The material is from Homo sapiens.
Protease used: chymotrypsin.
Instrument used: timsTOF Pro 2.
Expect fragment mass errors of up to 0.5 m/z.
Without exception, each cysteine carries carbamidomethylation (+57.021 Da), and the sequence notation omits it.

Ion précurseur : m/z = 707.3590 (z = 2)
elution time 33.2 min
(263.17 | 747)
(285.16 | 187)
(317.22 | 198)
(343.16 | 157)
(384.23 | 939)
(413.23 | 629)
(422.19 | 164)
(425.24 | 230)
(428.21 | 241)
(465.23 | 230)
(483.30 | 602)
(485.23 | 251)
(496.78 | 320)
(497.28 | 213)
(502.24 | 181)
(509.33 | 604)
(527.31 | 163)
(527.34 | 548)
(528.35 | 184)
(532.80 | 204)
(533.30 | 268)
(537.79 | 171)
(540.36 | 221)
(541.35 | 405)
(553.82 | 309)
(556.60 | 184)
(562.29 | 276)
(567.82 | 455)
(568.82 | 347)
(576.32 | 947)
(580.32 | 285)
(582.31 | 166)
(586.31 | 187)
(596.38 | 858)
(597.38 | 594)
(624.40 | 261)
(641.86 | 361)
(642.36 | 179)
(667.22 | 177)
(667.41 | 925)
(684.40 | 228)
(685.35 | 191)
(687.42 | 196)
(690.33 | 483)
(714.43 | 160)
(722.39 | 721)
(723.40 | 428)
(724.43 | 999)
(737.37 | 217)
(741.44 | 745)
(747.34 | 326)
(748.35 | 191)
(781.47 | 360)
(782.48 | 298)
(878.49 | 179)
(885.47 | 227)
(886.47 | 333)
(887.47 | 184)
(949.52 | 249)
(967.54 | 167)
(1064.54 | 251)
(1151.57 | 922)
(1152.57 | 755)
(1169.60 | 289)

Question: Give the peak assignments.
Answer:
y2	263.17
b2	285.16
b3	384.23
y4 or b4-H2O	465.23
b4	483.30
b10^2+	532.80
b5	596.38
b6	667.41
y6	690.33
b7	724.43
y7	747.34
y7 isotope	748.35
b9	949.52
b10	1064.54
b11	1151.57
b11 isotope	1152.57

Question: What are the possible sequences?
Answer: FHVVIAGPQDSPF (99%)

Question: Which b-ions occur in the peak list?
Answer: b2, b3, b4, b5, b6, b7, b9, b10 and b11.